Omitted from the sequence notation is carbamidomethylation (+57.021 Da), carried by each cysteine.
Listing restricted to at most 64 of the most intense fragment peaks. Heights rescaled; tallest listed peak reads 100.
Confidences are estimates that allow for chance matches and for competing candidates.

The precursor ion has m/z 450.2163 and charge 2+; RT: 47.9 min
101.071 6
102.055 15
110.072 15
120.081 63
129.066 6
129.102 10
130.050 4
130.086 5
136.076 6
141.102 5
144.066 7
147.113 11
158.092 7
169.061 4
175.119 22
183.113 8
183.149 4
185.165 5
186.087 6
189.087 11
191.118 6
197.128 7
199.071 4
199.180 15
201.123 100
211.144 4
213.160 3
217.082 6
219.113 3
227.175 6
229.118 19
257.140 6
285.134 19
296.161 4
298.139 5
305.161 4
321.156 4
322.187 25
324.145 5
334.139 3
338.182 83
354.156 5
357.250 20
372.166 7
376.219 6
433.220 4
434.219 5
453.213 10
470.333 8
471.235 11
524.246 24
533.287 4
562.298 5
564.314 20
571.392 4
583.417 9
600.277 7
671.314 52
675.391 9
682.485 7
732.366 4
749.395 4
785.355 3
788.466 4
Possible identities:
- DLFADYR - very strong
Mods: none
Molecular formula: C41H58N10O13
Explained intensity: 51%
Cleavages seen: 5 of 6
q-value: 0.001
Stretches of unproven order: D1-L2
Fragment assignments:
120.081 imm. F
136.076 imm. Y
158.092 y1-NH3
175.119 y1
191.118 int FA-CO
201.123 a2
219.113 int FA
229.118 b2
321.156 y2-NH3
334.139 int FAD
338.182 y2
453.213 y3
524.246 y4
671.314 y5
Looks chimeric with: HFSVEGQLEFR, 3+, precursor 450.23. Ions: b2 285.134, y2 322.187, b3 372.166, b4 471.235, y4 564.314, b5 600.277, y6 749.395, b7 785.355

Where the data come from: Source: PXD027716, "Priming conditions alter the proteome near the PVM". The sample was prepared from Mus musculus. The sample: strain: T. gondii ME49 expressing GFP and luciferase; material: bone marrow-derived dendritic cells; treatment: Toxoplasma gondii infection; time: 2 h post-infection. Proteolysis was carried out with trypsin. The measurements used Q Exactive HF as the mass spectrometer and HCD for fragmentation.